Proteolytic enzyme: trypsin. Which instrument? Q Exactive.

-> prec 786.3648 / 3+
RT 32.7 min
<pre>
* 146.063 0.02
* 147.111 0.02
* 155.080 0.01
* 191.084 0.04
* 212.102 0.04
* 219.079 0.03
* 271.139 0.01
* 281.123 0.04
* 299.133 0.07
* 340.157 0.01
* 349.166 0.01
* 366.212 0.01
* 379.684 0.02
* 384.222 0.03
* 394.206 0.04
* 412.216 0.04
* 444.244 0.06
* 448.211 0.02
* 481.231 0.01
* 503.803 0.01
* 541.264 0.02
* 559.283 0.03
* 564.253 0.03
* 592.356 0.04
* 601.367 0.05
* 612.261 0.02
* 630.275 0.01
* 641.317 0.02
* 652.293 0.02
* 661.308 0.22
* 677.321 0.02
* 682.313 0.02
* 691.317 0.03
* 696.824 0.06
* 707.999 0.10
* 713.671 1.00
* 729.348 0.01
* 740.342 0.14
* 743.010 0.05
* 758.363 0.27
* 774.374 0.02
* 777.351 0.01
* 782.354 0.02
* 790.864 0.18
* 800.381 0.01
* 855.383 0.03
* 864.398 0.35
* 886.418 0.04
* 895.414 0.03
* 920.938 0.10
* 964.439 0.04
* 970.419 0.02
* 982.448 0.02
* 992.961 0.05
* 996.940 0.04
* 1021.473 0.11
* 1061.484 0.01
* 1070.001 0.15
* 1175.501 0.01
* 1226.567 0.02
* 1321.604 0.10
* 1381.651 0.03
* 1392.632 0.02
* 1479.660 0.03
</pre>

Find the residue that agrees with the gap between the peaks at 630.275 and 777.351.
The gap amounts to 147.076; the matching residue is phenylalanine (F) at residue mass 147.068.

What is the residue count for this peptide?
The peptide has 24 residues.

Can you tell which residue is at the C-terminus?
Lysine (K).

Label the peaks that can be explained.
y1 +K 147.111
y3 +SD 349.166
y6 +GSA 564.253
y7 +P 661.308
y8 +P 758.363
y8²⁺ 379.684
y9 +H 895.414
y9²⁺ 448.211
y10 +S 982.448
y13 +PNQ 1321.604
y14 +A 1392.632
y14²⁺ 696.824
y15 +S 1479.660
y15²⁺ 740.342
y16²⁺ +T 790.864
y17²⁺ +F 864.398
y18²⁺ +I 920.938
y20²⁺ +GS 992.961
y21²⁺ +G 1021.473
y22²⁺ +P 1070.001
y22³⁺ 713.671
b2 +MS 219.079
b7 630.275
b8 +F 777.351
y10-H2O 964.439
y13-H2O²⁺ 652.293
y16-NH3²⁺ 782.354
y17-H2O²⁺ 855.383
y22-NH3²⁺ 1061.484
a2 191.084
int PG 155.080
int PN 212.102
int SPGG 299.133
int PNQ 340.157
int PGGSI 412.216
int PGGSIF 559.283

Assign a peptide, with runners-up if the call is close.
MSPGGSIFTSAPNQSHPPGSASDK, secure